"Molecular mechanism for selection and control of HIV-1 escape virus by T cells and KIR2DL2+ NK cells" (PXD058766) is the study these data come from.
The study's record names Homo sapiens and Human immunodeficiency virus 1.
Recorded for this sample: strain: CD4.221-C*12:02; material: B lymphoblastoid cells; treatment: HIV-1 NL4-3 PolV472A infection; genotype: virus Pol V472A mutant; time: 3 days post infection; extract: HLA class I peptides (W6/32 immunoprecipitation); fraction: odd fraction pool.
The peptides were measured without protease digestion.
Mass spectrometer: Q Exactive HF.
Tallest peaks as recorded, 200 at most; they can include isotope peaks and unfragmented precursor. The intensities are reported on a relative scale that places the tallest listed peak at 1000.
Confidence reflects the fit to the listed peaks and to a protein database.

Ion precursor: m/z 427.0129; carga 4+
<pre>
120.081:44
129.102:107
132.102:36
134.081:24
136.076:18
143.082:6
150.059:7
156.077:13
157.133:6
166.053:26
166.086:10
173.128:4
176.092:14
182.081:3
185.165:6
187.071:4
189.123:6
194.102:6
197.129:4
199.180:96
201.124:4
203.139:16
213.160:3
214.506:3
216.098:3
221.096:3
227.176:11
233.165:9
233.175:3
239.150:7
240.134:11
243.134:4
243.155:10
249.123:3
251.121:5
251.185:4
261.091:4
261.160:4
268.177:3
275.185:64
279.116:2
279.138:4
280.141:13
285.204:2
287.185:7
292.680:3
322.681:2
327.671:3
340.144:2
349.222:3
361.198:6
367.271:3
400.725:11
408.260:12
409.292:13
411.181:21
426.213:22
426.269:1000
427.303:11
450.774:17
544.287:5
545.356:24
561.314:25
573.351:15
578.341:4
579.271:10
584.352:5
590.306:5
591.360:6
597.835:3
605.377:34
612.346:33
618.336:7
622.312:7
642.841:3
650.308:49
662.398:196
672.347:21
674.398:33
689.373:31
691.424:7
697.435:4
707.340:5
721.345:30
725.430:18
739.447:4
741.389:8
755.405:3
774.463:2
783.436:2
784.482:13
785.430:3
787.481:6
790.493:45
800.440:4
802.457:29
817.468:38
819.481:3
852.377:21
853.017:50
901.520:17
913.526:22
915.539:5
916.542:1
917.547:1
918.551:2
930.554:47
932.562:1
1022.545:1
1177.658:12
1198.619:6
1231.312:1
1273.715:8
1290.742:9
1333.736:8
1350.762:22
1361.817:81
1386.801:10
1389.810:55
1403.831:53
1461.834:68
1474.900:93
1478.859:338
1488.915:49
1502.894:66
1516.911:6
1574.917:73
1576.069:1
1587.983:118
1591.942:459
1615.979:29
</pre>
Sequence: IIKRFEQKGFRLVA
Chance of being right: 0.99
PTMs: none
Calculated mass: 1704.0199 Da
Precursor mass error: +1.5 ppm
Precursor neutral mass: 1704.022 Da
Stretches of unproven order: F5-E6, F10-R11
Matched peaks:
189.12	y(2)
605.38	y(5)
662.40	y(6)
790.49	y(7)
918.55	y(8)
597.84	y(10)++
1350.76	y(11)
1478.86	y(12)
1591.94	y(13)
227.18	b(2)
787.48	b(6)
915.54	b(7)
1403.83	b(11)
1516.91	b(12)
1615.98	b(13)
901.52	y(8)-NH3
1333.74	y(11)-NH3
1461.83	y(12)-NH3
1574.92	y(13)-NH3
1386.80	b(11)-NH3
199.18	a(2)
1488.92	a(12)
1587.98	a(13)
853.02	precursor++
185.17	int LV-CO
213.16	int LV
285.20	int KR
361.20	int GFR
545.36	int IKRF
561.31	int KRFE
120.08	imm(F)
916.54	b(7) 13C
917.55	b(7) 13C2